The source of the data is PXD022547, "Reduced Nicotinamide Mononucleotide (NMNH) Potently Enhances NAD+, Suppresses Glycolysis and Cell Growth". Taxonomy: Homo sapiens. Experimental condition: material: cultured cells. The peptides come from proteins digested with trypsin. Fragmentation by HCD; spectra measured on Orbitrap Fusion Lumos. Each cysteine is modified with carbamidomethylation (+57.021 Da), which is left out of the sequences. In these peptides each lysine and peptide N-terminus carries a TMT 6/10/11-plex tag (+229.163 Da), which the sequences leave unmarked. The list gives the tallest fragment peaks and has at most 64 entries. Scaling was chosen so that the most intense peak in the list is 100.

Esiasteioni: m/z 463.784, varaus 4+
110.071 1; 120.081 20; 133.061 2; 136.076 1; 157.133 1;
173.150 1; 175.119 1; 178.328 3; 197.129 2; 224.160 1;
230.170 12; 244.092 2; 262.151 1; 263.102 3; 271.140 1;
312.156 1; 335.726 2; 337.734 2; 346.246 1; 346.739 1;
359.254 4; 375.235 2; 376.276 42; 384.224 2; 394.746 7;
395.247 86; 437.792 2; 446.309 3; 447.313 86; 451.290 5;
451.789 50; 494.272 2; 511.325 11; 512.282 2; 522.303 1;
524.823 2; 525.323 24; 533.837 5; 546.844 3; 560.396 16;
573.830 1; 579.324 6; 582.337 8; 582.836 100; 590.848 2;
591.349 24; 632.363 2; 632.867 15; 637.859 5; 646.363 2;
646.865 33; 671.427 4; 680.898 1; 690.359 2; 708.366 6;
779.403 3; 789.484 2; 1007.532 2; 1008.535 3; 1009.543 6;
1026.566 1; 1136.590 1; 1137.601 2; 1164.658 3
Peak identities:
y1 376.276
y2 447.313
y2²⁺ 224.160
y3 560.396
b2²⁺ 337.734
b3 789.484
b3²⁺ 395.247
b4²⁺ 451.789
b5²⁺ 525.323
b6 1164.658
b6²⁺ 582.836
b7²⁺ 646.865
y4-NH3 671.427
b6-H2O²⁺ 573.830
b7-H2O²⁺ 637.859
int(DQ) 244.092
int(FD) 263.102
immonium F 120.081
whole tag 230.170
Potential peptides:
1. SKDIFDQLAK [0.99]
Protein: DNA replication licensing factor MCM3 (MCM3, P25205); Stretches of unproven order: S1-K2